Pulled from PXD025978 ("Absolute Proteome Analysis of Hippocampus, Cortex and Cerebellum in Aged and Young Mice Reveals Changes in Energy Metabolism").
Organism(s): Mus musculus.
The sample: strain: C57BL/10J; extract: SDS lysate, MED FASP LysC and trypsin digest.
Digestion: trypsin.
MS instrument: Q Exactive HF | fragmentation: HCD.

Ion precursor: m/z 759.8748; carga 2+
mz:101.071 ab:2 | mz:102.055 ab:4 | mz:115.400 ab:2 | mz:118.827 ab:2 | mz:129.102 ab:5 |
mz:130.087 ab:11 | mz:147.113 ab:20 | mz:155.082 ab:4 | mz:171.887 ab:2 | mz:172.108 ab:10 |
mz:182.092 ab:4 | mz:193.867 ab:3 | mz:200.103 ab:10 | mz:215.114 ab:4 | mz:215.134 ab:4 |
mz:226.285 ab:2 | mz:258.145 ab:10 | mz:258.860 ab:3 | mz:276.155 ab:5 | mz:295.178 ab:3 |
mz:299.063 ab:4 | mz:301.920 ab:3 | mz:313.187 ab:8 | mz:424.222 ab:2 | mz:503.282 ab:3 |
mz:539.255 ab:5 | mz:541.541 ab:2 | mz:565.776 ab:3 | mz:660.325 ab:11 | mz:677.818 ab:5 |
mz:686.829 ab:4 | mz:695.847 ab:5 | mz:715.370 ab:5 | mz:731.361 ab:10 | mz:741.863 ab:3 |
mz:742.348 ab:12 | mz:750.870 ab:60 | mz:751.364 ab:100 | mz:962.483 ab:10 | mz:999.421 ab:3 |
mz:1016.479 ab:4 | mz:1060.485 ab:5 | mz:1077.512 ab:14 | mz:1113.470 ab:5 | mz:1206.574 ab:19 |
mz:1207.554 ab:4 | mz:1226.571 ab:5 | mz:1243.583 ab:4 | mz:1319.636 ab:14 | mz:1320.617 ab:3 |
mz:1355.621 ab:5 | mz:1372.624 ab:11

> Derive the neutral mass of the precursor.
1517.735 Da, i.e. (m/z − 1.00728) × 2.

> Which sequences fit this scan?
1. QALEDSTRDNLEK: high

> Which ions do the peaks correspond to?
751.364 → prec-NH3²⁺
750.870 → prec-H2O²⁺
147.113 → y1
1206.574 → y10
1077.512 → y9
1319.636 → y11
1372.624 → b12
130.087 → y1-NH3
660.325 → y11²⁺
962.483 → y8
200.103 → b2
172.108 → a2
258.145 → y2-H2O
313.187 → b3
276.155 → y2
677.818 → b12-H2O²⁺
1113.470 → b10-NH3
539.255 → y9²⁺
1226.571 → b11-NH3
1355.621 → b12-NH3
129.102 → y1-H2O
1060.485 → y9-NH3
695.847 → y12²⁺
686.829 → b12²⁺
182.092 → b2-H2O
1016.479 → b9
102.055 → Imm-E
1243.583 → b11
503.282 → y4
295.178 → b3-H2O
999.421 → b9-NH3
101.071 → a1
424.222 → b4-H2O

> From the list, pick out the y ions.
y1, y2, y4, y8, y9, y10, y11 and y12.

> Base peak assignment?
It is prec-NH3²⁺ at m/z 751.364: the whole peptide after loss of ammonia.

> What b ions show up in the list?
b2, b3, b9, b11 and b12.